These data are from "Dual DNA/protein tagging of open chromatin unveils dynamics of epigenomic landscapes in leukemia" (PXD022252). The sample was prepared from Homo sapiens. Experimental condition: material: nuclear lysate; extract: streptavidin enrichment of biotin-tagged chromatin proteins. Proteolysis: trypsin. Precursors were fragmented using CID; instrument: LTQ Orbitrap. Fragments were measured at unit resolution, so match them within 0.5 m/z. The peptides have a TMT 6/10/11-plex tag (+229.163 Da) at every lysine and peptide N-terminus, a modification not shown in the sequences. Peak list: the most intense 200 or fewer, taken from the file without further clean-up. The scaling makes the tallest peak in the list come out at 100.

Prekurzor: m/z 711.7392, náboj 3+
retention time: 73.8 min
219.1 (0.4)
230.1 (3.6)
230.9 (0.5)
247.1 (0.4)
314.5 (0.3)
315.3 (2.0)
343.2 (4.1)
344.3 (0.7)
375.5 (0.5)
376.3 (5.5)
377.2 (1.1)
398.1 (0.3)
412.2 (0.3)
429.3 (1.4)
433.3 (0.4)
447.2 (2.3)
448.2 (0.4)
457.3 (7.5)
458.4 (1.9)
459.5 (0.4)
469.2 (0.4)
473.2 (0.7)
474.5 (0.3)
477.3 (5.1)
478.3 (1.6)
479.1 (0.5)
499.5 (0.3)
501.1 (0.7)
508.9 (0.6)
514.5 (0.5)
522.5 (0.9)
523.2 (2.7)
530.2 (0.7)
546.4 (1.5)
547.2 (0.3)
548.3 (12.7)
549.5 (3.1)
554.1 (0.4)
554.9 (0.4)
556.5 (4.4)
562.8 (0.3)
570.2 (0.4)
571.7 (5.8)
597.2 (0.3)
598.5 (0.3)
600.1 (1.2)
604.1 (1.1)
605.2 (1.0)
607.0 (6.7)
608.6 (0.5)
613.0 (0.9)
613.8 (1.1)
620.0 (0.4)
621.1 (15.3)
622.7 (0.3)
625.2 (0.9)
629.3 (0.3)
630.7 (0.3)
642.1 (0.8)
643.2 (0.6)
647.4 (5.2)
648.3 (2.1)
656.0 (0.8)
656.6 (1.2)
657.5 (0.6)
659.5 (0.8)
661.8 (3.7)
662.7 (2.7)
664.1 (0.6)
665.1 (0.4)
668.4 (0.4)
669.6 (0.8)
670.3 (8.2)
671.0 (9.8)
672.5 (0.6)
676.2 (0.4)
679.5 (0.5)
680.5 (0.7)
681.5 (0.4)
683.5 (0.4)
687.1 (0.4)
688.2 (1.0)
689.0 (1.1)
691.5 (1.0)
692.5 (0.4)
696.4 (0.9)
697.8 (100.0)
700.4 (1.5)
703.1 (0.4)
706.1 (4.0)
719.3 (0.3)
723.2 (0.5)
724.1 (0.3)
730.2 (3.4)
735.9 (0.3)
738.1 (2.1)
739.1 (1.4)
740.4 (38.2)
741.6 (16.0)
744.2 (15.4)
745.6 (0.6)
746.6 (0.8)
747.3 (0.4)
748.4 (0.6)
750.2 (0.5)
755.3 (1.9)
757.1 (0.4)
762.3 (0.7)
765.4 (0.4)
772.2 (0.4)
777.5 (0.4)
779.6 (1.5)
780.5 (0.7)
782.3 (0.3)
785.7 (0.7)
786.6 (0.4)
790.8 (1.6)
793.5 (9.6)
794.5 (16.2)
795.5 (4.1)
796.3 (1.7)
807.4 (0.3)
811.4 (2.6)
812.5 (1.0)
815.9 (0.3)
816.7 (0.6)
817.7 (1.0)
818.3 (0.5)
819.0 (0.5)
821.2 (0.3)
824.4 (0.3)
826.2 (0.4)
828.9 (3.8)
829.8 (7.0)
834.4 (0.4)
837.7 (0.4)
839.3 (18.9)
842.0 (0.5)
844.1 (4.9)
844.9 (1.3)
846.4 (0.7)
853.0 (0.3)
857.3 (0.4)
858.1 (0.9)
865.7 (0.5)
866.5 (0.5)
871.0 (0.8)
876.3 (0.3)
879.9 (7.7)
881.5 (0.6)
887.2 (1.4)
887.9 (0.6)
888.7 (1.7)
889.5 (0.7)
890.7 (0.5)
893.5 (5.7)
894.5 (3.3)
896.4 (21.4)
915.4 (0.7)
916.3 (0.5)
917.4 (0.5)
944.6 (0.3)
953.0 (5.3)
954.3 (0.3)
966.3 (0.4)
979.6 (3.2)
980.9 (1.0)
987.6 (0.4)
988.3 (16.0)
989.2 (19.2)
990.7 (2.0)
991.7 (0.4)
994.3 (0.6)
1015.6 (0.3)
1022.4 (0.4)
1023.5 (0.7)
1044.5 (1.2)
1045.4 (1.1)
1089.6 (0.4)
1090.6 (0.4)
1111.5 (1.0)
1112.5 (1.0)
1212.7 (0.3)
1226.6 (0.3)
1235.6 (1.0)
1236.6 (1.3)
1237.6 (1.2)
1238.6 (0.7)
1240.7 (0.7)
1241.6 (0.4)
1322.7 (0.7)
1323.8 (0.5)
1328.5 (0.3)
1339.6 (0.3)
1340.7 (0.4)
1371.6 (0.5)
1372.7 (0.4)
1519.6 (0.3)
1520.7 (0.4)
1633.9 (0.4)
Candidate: unassigned
Measured neutral mass: 2132.196 Da